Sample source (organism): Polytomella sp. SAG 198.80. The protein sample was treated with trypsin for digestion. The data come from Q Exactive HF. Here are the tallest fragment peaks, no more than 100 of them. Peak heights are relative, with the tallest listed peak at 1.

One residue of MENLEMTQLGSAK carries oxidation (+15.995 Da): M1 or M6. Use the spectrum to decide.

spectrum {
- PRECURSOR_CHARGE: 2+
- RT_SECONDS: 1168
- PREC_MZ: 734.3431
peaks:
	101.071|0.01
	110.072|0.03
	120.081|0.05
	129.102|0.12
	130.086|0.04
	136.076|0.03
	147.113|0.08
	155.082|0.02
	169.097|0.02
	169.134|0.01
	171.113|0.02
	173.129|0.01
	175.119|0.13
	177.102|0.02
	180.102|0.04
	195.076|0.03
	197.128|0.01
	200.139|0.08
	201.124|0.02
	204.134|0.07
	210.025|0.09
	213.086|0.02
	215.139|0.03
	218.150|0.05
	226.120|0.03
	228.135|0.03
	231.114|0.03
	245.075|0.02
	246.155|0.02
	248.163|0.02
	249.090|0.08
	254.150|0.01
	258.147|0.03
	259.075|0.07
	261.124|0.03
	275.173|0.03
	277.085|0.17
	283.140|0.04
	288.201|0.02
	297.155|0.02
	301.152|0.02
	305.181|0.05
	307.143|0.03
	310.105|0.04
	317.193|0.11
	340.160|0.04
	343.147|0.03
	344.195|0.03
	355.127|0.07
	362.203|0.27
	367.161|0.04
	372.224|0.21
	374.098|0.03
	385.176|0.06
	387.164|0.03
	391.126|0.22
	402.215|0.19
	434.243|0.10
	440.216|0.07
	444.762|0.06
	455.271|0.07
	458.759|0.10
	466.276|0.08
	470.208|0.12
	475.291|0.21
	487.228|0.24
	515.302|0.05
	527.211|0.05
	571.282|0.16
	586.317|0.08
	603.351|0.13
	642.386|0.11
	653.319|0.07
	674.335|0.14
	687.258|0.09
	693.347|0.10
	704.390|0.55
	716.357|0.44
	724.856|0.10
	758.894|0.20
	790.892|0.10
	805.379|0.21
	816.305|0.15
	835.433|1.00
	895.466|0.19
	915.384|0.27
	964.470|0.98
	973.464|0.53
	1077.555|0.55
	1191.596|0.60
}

The assignment to M1 agrees with y8 at 835.433, y9 at 964.470 and y11 at 1191.596, while the assignment to M6 does not. Result: site M1, M[Oxidation]ENLEMTQLGSAK.

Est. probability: 0.99
Assigned peaks: {"101.071": "Q immonium", "129.102": "y1-H2O", "130.086": "y1-NH3", "147.113": "y1", "171.113": "internal LG", "200.139": "y2-H2O", "201.124": "y2-NH3", "213.086": "b2-CH4SO", "218.150": "y2", "228.135": "internal NL", "249.090": "a2", "259.075": "b2-H2O", "277.085": "b2", "305.181": "y3", "344.195": "y4-H2O", "362.203": "y4", "374.098": "b3-NH3", "391.126": "b3", "440.216": "b4-CH4SO", "475.291": "y5", "586.317": "y6-NH3", "603.351": "y6", "704.390": "y7", "835.433": "y8", "964.470": "y9", "1077.555": "y10", "1191.596": "y11"}